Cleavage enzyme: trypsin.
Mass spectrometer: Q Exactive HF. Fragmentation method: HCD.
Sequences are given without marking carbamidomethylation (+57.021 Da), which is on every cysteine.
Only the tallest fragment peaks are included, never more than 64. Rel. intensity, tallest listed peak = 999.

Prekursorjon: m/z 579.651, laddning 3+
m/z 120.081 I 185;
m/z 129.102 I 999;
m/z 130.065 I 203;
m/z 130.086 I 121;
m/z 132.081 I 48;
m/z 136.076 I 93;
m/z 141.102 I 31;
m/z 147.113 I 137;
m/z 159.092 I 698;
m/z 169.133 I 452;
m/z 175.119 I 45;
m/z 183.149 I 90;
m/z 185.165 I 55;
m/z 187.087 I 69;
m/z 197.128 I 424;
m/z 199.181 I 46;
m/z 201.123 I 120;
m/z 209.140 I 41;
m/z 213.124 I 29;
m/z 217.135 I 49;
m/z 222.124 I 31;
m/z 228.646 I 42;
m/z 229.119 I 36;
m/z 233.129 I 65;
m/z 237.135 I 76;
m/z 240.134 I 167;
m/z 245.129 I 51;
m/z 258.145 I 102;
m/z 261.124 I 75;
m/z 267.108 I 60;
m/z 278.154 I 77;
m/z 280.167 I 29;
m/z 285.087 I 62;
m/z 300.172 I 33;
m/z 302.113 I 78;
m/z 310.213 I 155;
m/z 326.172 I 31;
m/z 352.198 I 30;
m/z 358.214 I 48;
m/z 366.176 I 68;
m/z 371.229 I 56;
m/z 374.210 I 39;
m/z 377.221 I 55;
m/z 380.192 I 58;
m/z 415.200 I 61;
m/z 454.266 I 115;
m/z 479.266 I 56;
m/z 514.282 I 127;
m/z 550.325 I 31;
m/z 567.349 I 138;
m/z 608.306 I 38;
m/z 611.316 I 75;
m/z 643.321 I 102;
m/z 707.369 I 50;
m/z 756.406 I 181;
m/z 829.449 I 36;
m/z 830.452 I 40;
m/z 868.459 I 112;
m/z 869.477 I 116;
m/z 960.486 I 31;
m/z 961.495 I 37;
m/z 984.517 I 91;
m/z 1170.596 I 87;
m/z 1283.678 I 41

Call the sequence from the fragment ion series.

Neutral precursor mass: 1735.931 Da, from m/z 579.651 at charge 3+.

The y ions, taken from the C-terminus, build up from water plus a proton (19.018):
y1 147.113: +128.095 = K
y2 278.154: +131.041 = M
y3 377.221: +99.067 = V
y4 514.282: +137.061 = H
y5 643.321: +129.039 = E
y6 756.406: +113.085 = L/I
y8 984.517: +228.111 = a gap that may be D + L/I, or E + V, or M + P (this step gives no order)
y9 1170.596: +186.079 = W
y10 1283.678: +113.082 = L/I
From the final y ion to the full peptide (MH+): 453.26 = a stretch of undetermined residues

b series from the N-terminal end, starting value H+ (1.007):
b2 258.145: +257.138 = a gap that may be E + K, or R + T (this step gives no order)
b4 454.266: +196.121 = a gap that may be P + V (this step gives no order)
b5 567.349: +113.083 = L/I
b7 868.459: +301.110 = a gap that may be D + W (this step gives no order)

Between the cleavages of b 868.459 and y 984.517, by the precursor mass: 115.03 = D
Between the cleavages of b 868.459 and y 756.406, by the precursor mass: 113.08 = L/I

Together the steps give [257.138][196.121]LWDLLEHVMK, with each open stretch written as its mass. Mass does not tell L from I, so L stands for either.

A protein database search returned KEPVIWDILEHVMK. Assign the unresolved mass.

257.138 Da is KE, whose residues add up to 257.138.
196.121 Da is PV, whose residues add up to 196.121.
The whole peptide comes to 1735.933 Da, against 1735.931 measured.

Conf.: secure, 99%
Ions assigned:
129.102: y1-H2O+
130.086: y1-NH3+
147.113: y1+
159.092: immonium W
240.134: b2-H2O+
258.145: b2+
261.124: y2-NH3+
278.154: y2+
310.213: PVI internal
326.172: EPV internal
366.176: EHV internal
377.221: y3+
380.192: LEH internal
415.200: IWD internal
454.266: b4+
514.282: y4+
550.325: b5-NH3+
567.349: b5+
611.316: PVIWD internal
643.321: y5+
756.406: y6+
868.459: b7+
984.517: y8+
1170.596: y9+
1283.678: y10+